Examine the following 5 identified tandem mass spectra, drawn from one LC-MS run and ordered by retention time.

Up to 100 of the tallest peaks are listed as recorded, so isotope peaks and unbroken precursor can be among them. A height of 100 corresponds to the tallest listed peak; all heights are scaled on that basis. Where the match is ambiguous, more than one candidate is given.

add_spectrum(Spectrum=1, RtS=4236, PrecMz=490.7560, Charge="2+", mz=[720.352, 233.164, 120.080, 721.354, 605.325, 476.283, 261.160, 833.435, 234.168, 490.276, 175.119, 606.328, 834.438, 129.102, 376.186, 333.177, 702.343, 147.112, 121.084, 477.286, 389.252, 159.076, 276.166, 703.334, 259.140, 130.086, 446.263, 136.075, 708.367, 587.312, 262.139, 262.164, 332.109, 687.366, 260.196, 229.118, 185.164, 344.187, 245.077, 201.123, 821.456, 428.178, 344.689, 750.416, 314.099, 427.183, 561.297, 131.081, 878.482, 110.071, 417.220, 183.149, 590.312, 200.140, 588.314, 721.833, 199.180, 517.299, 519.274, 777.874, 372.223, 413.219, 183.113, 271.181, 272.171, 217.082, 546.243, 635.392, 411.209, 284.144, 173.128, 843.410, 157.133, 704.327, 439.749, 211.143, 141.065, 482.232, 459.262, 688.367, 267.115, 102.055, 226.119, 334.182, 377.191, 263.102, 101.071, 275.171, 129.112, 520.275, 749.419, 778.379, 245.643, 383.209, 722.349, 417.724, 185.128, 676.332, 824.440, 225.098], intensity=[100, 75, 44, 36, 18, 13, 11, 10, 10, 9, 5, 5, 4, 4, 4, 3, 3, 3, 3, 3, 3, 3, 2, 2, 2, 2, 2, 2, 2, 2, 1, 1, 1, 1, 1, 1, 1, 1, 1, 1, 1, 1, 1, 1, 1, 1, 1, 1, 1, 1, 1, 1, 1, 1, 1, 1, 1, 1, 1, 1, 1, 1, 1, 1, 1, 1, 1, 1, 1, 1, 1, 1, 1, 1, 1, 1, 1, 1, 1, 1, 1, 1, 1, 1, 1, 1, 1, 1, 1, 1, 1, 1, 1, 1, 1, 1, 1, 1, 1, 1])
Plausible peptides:
1. FIDESLTR (firm)
Molecular formula: C43H69N11O15 | Theoretical neutral mass: 979.4975 Da | Share of listed intensity explained: 84%
Peaks accounted for:
* 102.06 = imm(E)
* 120.08 = imm(F)
* 121.08 = imm(F) 13C
* 129.11 = imm(R)
* 173.13 = internal SL-CO
* 175.12 = y1
* 183.11 = internal SL-H2O
* 201.12 = internal SL
* 217.08 = internal ES
* 229.12 = internal ID
* 233.16 = a2
* 234.17 = a2 13C
* 245.08 = internal DE
* 259.14 = y2-NH3
* 261.16 = b2
* 262.16 = b2 13C
* 276.17 = y2
* 314.10 = internal DES-H2O
* 332.11 = internal DES
* 372.22 = y3-NH3
* 376.19 = b3
* 377.19 = b3 13C
* 389.25 = y3
* 417.22 = y7++
* 417.72 = y7++ 13C
* 476.28 = y4
* 477.29 = y4 13C
* 587.31 = y5-H2O
* 588.31 = y5-H2O 13C
* 605.33 = y5
* 606.33 = y5 13C
* 702.34 = y6-H2O
* 720.35 = y6
* 721.35 = y6 13C
* 833.44 = y7
* 834.44 = y7 13C

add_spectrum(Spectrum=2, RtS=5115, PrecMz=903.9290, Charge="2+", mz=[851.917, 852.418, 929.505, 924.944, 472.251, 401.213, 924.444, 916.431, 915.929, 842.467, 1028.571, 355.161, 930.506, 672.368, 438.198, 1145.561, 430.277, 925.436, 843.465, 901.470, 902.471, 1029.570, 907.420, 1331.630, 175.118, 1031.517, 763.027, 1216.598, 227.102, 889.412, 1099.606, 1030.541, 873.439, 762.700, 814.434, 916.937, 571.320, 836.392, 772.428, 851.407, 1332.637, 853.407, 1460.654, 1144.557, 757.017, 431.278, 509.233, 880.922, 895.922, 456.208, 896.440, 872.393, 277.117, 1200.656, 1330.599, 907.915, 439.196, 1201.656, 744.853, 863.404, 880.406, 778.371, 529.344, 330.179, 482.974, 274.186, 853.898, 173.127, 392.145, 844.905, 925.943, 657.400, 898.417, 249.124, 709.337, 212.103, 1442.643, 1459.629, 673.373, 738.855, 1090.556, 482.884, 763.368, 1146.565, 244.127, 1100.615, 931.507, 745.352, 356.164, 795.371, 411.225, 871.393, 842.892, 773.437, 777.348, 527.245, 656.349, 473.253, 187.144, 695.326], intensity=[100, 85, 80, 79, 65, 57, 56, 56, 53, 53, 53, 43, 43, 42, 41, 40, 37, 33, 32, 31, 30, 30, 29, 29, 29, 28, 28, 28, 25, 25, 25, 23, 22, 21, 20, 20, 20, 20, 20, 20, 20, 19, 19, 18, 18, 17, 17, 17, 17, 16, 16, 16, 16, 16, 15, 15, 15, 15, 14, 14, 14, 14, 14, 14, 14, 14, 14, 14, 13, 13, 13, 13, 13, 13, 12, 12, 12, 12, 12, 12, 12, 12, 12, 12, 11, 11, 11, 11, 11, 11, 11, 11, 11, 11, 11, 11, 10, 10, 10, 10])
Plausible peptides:
1. VTFEDANEEDQVGVVR (good)
Molecular formula: C76H119N21O30 | Theoretical neutral mass: 1805.8432 Da | Share of listed intensity explained: 11% | Source protein: Lon protease (lon, C0D188) | Protein positions: 582-597
Peaks accounted for:
* 173.13 = a2
* 175.12 = y1
* 274.19 = y2
* 330.18 = b3-H2O
* 430.28 = y4
* 431.28 = y4 13C
* 529.34 = y5
* 657.40 = y6
* 772.43 = y7
* 773.44 = y7 13C
* 901.47 = y8
* 902.47 = y8 13C
* 1144.56 = y10
* 1442.64 = y13-NH3

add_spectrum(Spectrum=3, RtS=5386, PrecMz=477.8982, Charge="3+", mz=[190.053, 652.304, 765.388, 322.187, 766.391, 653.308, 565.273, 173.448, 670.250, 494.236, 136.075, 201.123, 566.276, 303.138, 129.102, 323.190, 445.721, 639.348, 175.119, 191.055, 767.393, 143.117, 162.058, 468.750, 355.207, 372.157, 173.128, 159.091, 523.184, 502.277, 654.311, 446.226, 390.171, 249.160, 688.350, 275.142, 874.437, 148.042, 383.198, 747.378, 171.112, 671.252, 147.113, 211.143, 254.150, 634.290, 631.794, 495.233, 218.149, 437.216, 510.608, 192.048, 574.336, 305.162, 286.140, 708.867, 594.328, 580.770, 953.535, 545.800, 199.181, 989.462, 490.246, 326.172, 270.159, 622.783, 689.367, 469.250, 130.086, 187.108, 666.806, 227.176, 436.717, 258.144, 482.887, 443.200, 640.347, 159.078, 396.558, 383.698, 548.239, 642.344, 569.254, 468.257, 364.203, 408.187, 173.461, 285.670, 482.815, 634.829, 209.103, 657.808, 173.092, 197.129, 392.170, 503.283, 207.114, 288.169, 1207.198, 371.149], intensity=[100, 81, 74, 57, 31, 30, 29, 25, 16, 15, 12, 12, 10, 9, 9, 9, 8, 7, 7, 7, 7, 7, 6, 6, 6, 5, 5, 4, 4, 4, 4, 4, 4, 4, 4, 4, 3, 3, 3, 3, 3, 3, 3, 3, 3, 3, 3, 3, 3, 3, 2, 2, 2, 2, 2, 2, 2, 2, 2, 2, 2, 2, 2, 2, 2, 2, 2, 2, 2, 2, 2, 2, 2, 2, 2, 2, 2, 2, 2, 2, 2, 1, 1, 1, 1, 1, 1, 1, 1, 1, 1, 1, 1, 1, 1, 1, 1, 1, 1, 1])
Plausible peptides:
1. VATGNDWWFHAK (good)
Molecular formula: C68H90N18O17 | Theoretical neutral mass: 1430.6731 Da | Share of listed intensity explained: 10% | Source protein: Rqc2 homolog RqcH (rqcH, A0ABV1DB94) | Protein positions: 488-499
Peaks accounted for:
* 129.10 = y1-H2O
* 130.09 = y1-NH3
* 143.12 = a2
* 147.11 = y1
* 159.09 = imm(W)
* 171.11 = b2
* 201.12 = y2-NH3
* 218.15 = y2
* 254.15 = b3-H2O
* 355.21 = y3
* 495.23 = y7++
* 502.28 = y4
* 503.28 = y4 13C
* 580.77 = y9++
* 622.78 = y10-NH3++
* 634.29 = b11-H2O++
* 657.81 = y11-H2O++
* 666.81 = y11++
* 688.35 = y5
* 874.44 = y6
* 989.46 = y7

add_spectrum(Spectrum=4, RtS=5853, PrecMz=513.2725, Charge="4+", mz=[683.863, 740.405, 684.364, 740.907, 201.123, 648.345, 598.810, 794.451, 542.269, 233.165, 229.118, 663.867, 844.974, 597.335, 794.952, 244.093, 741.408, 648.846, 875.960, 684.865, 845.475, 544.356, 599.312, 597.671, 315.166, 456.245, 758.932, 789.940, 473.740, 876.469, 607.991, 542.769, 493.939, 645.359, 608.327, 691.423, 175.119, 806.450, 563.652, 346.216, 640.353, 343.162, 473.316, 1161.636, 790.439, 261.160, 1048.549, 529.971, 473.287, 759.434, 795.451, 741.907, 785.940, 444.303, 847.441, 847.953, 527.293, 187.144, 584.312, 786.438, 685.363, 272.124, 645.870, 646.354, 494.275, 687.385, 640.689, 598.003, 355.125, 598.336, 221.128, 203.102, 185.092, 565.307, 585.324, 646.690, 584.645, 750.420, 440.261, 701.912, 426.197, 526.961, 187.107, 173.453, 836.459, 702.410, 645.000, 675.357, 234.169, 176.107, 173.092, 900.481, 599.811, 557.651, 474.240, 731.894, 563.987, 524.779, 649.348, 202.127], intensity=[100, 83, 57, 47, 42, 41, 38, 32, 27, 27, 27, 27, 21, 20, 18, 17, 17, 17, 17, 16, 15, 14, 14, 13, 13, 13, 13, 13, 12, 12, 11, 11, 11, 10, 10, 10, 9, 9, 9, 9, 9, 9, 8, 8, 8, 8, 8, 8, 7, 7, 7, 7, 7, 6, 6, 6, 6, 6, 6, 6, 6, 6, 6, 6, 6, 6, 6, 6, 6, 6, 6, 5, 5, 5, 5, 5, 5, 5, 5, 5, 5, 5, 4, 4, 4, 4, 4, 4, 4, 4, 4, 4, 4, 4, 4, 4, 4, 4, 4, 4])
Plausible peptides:
1. VEAGDVLAVLHGSDQDRIR (firm)
Molecular formula: C86H144N28O30 | Theoretical neutral mass: 2049.0603 Da | Share of listed intensity explained: 62% | Source protein: Pyrimidine-nucleoside phosphorylase (ABID13_001051, A0AA41FHG0) | Protein positions: 387-405
Peaks accounted for:
* 175.12 = y1
* 201.12 = a2
* 202.13 = a2 13C
* 229.12 = b2
* 244.09 = internal DQ
* 272.12 = internal GDV
* 343.16 = internal AGDV
* 444.30 = y3
* 456.25 = y12+++
* 473.74 = y8++
* 474.24 = y8++ 13C
* 493.94 = y13+++
* 494.28 = y13+++ 13C
* 526.96 = y14+++
* 527.29 = y14+++ 13C
* 542.27 = y9++
* 542.77 = y9++ 13C
* 565.31 = y15+++
* 584.31 = y16+++
* 584.65 = y16+++ 13C
* 598.81 = y10++
* 599.31 = y10++ 13C
* 599.81 = y10++ 13C2
* 607.99 = y17+++
* 608.33 = y17+++ 13C
* 648.35 = y11++
* 648.85 = y11++ 13C
* 649.35 = y11++ 13C2
* 675.36 = y12-NH3++
* 683.86 = y12++
* 684.36 = y12++ 13C
* 684.87 = y12++ 13C2
* 685.36 = y12++ 13C3
* 687.39 = y5
* 731.89 = y13-NH3++
* 740.41 = y13++
* 740.91 = y13++ 13C
* 741.41 = y13++ 13C2
* 741.91 = y13++ 13C3
* 789.94 = y14++
* 790.44 = y14++ 13C
* 836.46 = b9-H2O
* 875.96 = y16++
* 876.47 = y16++ 13C
* 1161.64 = b12
Probably mixed in: IFTTANLKLNQDFAGLKR (4+), giving b2 261.16, y4 473.32, y5 544.36, y6 691.42, y7 806.45, y9 1048.55

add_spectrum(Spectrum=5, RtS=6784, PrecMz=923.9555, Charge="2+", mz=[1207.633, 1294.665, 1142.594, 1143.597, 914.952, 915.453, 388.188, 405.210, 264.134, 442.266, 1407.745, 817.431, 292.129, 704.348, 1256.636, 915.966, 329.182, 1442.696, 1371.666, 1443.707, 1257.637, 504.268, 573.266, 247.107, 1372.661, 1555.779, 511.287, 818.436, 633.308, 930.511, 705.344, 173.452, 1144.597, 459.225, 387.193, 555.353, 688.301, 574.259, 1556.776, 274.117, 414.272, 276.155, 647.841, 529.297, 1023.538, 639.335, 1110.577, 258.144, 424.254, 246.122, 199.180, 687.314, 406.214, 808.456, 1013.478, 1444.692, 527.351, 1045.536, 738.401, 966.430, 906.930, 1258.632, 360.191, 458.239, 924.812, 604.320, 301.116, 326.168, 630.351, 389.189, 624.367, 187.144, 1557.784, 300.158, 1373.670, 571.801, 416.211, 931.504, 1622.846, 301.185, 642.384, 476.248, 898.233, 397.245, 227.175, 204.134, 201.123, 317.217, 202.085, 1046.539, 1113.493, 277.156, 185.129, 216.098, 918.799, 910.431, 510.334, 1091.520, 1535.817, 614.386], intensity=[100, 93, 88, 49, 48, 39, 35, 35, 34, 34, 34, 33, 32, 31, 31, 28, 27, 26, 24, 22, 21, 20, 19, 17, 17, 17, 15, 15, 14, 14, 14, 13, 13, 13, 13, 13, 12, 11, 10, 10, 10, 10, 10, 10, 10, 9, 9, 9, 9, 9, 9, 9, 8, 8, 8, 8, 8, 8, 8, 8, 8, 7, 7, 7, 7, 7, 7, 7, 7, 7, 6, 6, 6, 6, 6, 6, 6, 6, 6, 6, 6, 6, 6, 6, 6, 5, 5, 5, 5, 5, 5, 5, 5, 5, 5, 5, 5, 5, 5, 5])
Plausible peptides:
1. QYLADNPDILAEVEEK (firm)
Molecular formula: C81H127N19O30 | Theoretical neutral mass: 1845.8996 Da | Share of listed intensity explained: 57% | Source protein: Protein RecA (recA, C0CZ21) | Protein positions: 328-343
Peaks accounted for:
* 185.13 = internal LA
* 199.18 = internal IL-CO
* 227.18 = internal IL
* 258.14 = y2-H2O
* 264.13 = a2
* 274.12 = b2-H2O
* 276.16 = y2
* 277.16 = internal YL
* 292.13 = b2
* 301.12 = internal ADN
* 326.17 = internal PDI
* 387.19 = y3-H2O
* 388.19 = b3-NH3
* 389.19 = b3-NH3 13C
* 405.21 = b3
* 406.21 = b3 13C
* 458.24 = b4-H2O
* 459.23 = b4-NH3
* 476.25 = b4
* 504.27 = y4
* 571.80 = y10++
* 573.27 = b5-H2O
* 574.26 = b5-NH3
* 633.31 = y5
* 639.34 = internal PDILAE
* 687.31 = b6-H2O
* 688.30 = b6-NH3
* 704.35 = y6
* 817.43 = y7
* 818.44 = y7 13C
* 914.95 = precursor-H2O++
* 915.45 = precursor-H2O++ 13C
* 930.51 = y8
* 1045.54 = y9
* 1046.54 = y9 13C
* 1142.59 = y10
* 1143.60 = y10 13C
* 1144.60 = y10 13C2
* 1256.64 = y11
* 1257.64 = y11 13C
* 1258.63 = y11 13C2
* 1371.67 = y12
* 1372.66 = y12 13C
* 1373.67 = y12 13C2
* 1442.70 = b13
* 1443.71 = b13 13C
* 1555.78 = y14
* 1556.78 = y14 13C
* 1557.78 = y14 13C2

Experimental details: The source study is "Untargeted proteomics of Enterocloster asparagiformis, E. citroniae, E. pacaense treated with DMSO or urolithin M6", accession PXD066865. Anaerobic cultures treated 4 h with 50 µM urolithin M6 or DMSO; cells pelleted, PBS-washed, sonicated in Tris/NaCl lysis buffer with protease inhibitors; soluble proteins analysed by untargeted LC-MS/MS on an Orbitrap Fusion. Recorded for this sample: material: cell lysate; treatment: vehicle (DMSO); time: 4 h. Protein digestion was performed with trypsin. The instrument in this experiment was Orbitrap Fusion.